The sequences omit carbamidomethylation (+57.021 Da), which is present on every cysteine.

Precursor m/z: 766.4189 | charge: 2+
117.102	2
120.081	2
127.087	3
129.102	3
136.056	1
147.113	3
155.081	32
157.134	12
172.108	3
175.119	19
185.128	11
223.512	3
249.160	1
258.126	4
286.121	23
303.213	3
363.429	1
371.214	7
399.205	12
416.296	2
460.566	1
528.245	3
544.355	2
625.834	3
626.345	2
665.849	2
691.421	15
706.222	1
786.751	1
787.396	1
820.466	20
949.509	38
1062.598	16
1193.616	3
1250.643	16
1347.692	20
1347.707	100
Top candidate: IAPGMLEEFQIKR
ID confidence: 99%
PTMs: none
Calculated monoisotopic mass: 1530.8228 Da
Mass error: +0.3 ppm
Matched intensity: 86%
Cleavages seen: 11 of 12
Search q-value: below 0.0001
Protein: DNA-directed RNA polymerase subunit beta (rpoB, A0A060HG39)
Protein positions: 244-256
Protein's organism: Nitrososphaera viennensis
Ion assignments: y1 = 175.119, y2 = 303.213, y3 = 416.296, y4 = 544.355, y5 = 691.421, y6 = 820.466, y7 = 949.509, y8 = 1062.598, y9 = 1193.616, y10 = 1250.643, y10^2 = 625.834, y11 = 1347.707, b2 = 185.128, y11-NH3^2 = 665.849, a2 = 157.134, internal PG-CO = 127.087, internal PG = 155.081, internal PGM = 286.121, internal PGML = 399.205, internal PGMLE = 528.245, imm F = 120.081

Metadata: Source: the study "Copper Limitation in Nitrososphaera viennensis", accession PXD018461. The sample was obtained from Nitrososphaera viennensis EN76. Conditions of this sample: strain: EN76; material: cells; treatment: copper limitation (TETA chelator); time: 13 days; extract: TRIzol protein extract. The peptides result from digestion with trypsin. Mass spectrometer used: Q Exactive Plus. These are deconvoluted peaks, so an ion of higher charge, the precursor included, can appear at its 1+ m/z.